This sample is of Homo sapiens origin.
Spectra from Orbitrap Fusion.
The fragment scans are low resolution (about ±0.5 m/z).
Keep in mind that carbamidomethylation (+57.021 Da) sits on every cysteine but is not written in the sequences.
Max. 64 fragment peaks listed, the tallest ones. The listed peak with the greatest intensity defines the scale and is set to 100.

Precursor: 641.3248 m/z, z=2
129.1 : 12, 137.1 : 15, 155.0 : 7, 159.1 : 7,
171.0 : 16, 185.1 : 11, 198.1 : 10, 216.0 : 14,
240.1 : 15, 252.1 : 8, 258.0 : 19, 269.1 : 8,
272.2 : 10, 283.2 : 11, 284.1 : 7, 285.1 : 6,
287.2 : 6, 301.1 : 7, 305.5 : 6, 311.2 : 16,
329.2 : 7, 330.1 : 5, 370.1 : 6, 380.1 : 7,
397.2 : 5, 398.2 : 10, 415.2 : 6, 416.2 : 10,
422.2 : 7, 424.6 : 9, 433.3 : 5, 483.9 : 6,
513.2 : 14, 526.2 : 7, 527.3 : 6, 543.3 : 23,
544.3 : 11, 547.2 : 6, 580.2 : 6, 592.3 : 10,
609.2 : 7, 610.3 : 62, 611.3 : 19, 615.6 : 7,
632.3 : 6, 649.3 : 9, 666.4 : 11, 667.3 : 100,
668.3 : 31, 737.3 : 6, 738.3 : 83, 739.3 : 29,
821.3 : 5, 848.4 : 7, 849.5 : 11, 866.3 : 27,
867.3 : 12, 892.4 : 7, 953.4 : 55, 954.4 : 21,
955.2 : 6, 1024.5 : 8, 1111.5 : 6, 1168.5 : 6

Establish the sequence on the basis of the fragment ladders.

Precursor m/z 641.3248 at 2+ works out to 1280.635 Da neutral mass.

Here is the y series, read from the C-terminus and starting from water plus a proton (19.018):
y? 185.1: +166.1 = an unassigned stretch
y? 272.2: +87.1 = S
y? 513.2: +241.0 = maybe K/Q + L/I; order not shown
y? 610.3: +97.1 = P
y? 667.3: +57.0 = G
y? 738.3: +71.0 = A
y? 953.4: +215.1 = maybe K/Q + S, or N + T; order not shown
y? 1024.5: +71.1 = A
y? 1111.5: +87.0 = S
y? 1168.5: +57.0 = G
Step from the last y ion to MH+: 113.1 = L/I

b ladder (N-terminus first), start = proton (1.007):
b2 171.0: +170.0 = maybe A + V, or G + L/I; order not shown
b3 258.0: +87.0 = S
b4 329.2: +71.2 = A
b6 544.3: +215.1 = maybe K/Q + S, or N + T; order not shown

So far the sequence reads LGSA[gap 215.1]AGP[gap 241.0]S[gap 166.1], with masses in place of the unread parts. L is written for L/I.

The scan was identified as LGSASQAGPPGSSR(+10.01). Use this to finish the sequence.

215.1: SQ, 215.091 by calculation
241.0: PGS, 241.106 by calculation
166.1: R(+10.01), 166.109 by calculation
Peptide mass: 1280.635 Da (calculated).

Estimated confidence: 0.99
Ions assigned:
- 171.0: b2
- 185.1: y1
- 240.1: b3-18
- 258.0: b3
- 272.2: y2
- 301.1: a4
- 311.2: b4-18
- 329.2: b4
- 398.2: b5-18 or y4-18
- 416.2: y4 or b5
- 424.6: y9-18^2
- 513.2: y5
- 526.2: b6-18
- 544.3: b6
- 592.3: y6-18
- 610.3: y6
- 611.3: y6 M+1
- 632.3: precursor-18^2
- 649.3: y7-18
- 667.3: y7
- 668.3: y7 M+1
- 738.3: y8
- 739.3: y8 M+1
- 866.3: y9 or b10
- 953.4: y10
- 954.4: y10 M+1
- 1024.5: y11
- 1111.5: y12
- 1168.5: y13